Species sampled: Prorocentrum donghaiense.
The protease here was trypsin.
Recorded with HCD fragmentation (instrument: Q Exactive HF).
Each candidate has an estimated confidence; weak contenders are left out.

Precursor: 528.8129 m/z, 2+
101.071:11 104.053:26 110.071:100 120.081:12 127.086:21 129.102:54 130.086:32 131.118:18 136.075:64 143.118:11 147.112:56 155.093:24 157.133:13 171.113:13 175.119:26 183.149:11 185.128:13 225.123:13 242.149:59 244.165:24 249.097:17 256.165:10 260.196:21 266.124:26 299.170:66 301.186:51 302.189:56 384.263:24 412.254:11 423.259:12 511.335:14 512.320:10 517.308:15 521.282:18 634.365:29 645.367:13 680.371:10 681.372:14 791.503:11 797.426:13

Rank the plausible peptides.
{"HQAALLYLK": "very high, 99%"}

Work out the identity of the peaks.
y1 = 147.112, y2 = 260.196, y3 = 423.259, y7 = 791.503, b2 = 266.124, b5 = 521.282, b6 = 634.365, b7 = 797.426, y1-18 = 129.102, y1-17 = 130.086, b2-17 = 249.097, int. AAL = 256.165, immonium Q = 101.071, immonium H = 110.071, immonium Y = 136.075

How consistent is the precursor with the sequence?
Since the calculated m/z is 528.8137, the error works out to -1.4 ppm.